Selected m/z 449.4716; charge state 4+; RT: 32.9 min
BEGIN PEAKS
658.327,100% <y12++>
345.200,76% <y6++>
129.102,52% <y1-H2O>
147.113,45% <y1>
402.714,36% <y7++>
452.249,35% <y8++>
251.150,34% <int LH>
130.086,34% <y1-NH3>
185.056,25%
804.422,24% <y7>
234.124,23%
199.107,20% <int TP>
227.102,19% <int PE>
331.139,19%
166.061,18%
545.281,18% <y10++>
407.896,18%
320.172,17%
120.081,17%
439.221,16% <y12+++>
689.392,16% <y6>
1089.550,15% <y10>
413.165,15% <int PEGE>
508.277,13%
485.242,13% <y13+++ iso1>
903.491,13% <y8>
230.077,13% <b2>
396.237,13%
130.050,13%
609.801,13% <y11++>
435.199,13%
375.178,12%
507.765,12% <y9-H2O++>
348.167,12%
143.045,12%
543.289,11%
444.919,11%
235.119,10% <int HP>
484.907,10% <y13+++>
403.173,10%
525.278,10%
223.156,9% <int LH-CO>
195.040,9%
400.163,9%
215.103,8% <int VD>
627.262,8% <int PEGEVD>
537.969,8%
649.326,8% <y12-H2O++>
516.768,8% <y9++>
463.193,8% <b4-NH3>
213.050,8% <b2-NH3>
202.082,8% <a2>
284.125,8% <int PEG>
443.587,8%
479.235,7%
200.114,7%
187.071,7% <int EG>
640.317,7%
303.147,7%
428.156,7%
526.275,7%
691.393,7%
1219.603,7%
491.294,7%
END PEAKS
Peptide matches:
- DNLHPEGEVDSRTPTK 99%
Modified residues: none | Formula: C74H119N23O29 | Calculated mass: 1793.8544 Da | Precursor mass error: +1.6 ppm | Backbone bonds with an ion: 10 of 15 | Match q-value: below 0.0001 | From protein: Titin isoform X1 (LOC113495447, A0A7E5VNR1) | Organism: Trichoplusia ni | Order taken from the database: D1-N2, S11-T15

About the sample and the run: The material is from Trichoplusia ni. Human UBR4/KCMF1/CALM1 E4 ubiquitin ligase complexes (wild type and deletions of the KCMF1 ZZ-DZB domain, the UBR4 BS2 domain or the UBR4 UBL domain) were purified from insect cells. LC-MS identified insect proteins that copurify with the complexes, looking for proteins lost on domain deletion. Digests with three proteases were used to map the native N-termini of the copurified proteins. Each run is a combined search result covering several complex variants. Sample details: strain: High Five cells; material: purified recombinant human UBR4/KCMF1/CALM1 complex with copurified insect proteins; extract: HisTrap affinity and size-exclusion purification. Protease used: trypsin. The peptide ions were fragmented by HCD; the mass spectrometer was Orbitrap Exploris 480.